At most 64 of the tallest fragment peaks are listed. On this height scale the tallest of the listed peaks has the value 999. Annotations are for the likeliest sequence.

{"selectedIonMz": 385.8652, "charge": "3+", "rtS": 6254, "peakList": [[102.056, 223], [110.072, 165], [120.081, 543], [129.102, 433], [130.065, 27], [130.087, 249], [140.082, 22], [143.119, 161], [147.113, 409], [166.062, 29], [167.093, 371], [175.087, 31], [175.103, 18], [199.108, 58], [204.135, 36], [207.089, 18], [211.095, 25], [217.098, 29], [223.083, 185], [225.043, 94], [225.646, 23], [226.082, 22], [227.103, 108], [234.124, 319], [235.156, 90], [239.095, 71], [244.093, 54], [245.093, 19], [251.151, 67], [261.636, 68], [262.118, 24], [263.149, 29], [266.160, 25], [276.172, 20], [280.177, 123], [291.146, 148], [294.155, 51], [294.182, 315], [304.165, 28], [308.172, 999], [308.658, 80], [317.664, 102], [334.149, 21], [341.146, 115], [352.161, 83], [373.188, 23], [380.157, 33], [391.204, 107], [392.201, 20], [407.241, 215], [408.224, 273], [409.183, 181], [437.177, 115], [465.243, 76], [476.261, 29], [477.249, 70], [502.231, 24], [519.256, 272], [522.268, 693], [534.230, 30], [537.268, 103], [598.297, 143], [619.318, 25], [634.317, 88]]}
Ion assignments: 308.172 [b_2], 522.268 [b_4], 120.081 [immonium F], 129.102 [y_1-H2O], 147.113 [y_1], 234.124 [int. NF-CO], 294.182 [y_2], 408.224 [y_3], 519.256 [y_4-H2O], 130.087 [y_1-NH3], 102.056 [immonium E], 407.241 [b_3], 409.183 [int. H[Carbamidomethyl]VD], 110.072 [immonium H], 280.177 [a_2], 341.146 [int. PEN], 227.103 [int. PE], 537.268 [y_4], 317.664 [y_5^2+], 634.317 [y_5], 308.658 [y_5-H2O^2+], 261.636 [b_4^2+], 199.108 [int. PE-CO], 244.093 [int. EN], 294.155 [int. H[Carbamidomethyl]V], 266.160 [int. H[Carbamidomethyl]V-CO], 619.318 [b_5], 262.118 [int. NF], 226.082 [int. EN-H2O], 276.172 [y_2-H2O]
ID: LH[Carbamidomethyl]VDPENFK - 0.40; [Carbamidomethyl]-LHVDPENFK - 0.30
The fragments leave the site open.
Measured neutral mass: 1154.574 Da

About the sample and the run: organism=Canis lupus familiaris. The sample: material: serum; extract: SCX elution 100 mM NH4HCO3. The digest was prepared with trypsin. The instrument in this experiment was Q Exactive.